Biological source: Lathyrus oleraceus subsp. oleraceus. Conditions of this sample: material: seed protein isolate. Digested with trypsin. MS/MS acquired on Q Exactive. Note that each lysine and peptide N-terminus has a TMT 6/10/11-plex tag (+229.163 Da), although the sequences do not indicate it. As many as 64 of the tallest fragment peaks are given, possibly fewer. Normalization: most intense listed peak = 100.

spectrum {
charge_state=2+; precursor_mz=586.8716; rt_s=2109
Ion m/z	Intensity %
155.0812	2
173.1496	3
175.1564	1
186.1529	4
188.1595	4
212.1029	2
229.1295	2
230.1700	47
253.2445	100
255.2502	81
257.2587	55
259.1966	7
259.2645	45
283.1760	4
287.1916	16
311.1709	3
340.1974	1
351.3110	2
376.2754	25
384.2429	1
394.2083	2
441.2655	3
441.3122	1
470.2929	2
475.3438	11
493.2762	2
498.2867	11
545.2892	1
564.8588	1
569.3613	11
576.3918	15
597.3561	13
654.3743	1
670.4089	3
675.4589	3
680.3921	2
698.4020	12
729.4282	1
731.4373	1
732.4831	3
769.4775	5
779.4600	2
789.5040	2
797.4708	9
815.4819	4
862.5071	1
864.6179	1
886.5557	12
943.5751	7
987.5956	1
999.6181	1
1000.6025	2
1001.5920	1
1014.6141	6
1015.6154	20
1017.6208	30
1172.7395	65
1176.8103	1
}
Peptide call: GPGGVTVK (confidence 99%)
Mass error: -3.8 ppm; Explained intensity: 42%; Cleavages seen: 7 of 7; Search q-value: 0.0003; Species: Pisum sativum; Precursor neutral mass: 1171.729 Da; Order not fixed by the main ion series: none
Annotated peaks: int. PGG 212.1029, whole tag 230.1700, a1 259.1966, b1 287.1916, int. PGGV 311.1709, y1 376.2754, b2 384.2429, b3 441.2655, a4 470.2929, y2 475.3438, b4 498.2867, a5 569.3613, y3 576.3918, b5 597.3561, a6 670.4089, y4 675.4589, b6-H2O 680.3921, b6 698.4020, y5 732.4831, a7 769.4775, b7-H2O 779.4600, y6 789.5040, b7 797.4708, y7 886.5557, precursor 1172.7395